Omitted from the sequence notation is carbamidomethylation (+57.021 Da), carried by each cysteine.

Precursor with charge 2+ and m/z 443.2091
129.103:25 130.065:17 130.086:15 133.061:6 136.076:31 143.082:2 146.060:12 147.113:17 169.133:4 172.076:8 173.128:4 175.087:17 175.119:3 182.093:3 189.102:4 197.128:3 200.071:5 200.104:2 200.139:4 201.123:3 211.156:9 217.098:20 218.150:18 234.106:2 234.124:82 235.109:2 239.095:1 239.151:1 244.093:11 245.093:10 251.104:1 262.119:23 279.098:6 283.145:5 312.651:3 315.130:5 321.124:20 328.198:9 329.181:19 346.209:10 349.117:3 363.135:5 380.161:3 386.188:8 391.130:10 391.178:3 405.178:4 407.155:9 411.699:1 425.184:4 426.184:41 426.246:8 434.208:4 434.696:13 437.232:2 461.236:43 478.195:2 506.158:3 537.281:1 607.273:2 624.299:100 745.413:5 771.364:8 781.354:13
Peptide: NFYDQAK
Match probability: 0.99
Chemical formula: C40H56N10O13 | Precursor mass error: +0.9 ppm | Matched intensity: 66% | Bonds covered: 6 of 6 | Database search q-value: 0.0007 | Protein match: Nuclear pore protein (nup62, Q86IX4) | Residues: 546-552 | Neutral mass: 884.404 Da
Peak labels: [(624.30, "y5"), (234.12, "a2"), (461.24, "y4"), (136.08, "imm(Y)"), (129.10, "y1-H2O"), (262.12, "b2"), (329.18, "y3-NH3"), (218.15, "y2"), (147.11, "y1"), (130.09, "y1-NH3"), (434.70, "precursor-NH3++"), (244.09, "int(DQ)"), (346.21, "y3"), (245.09, "b2-NH3"), (407.16, "int(YDQ)"), (328.20, "y3-H2O"), (386.19, "y6++"), (771.36, "y6"), (279.10, "int(YD)"), (315.13, "int(DQA)"), (425.18, "b3"), (434.21, "precursor-H2O++"), (200.14, "y2-H2O"), (312.65, "y5++"), (201.12, "y2-NH3"), (607.27, "y5-NH3"), (200.10, "int(QA)"), (478.20, "int(YDQA)"), (251.10, "int(YD-CO)")]

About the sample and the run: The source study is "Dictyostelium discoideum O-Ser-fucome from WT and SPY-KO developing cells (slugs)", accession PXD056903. The biological material was derived from Dictyostelium discoideum. Anti-FOS antibody bead immunoprecipitation from CHAPS lysate, elution with methylfucoside in urea, reduction, alkylation, LysC/trypsin digestion, C18 cleanup; nanoLC 75 min gradient, Q Exactive Plus, stepped HCD, top 20. Experimental condition: strain: AX3; genotype: wild type; treatment: immunoprecipitation with anti-O-Ser-fucose antibody; extract: anti-FOS immunoprecipitate. The protease used was trypsin. MS2 spectra: HCD, acquired on Q Exactive Plus.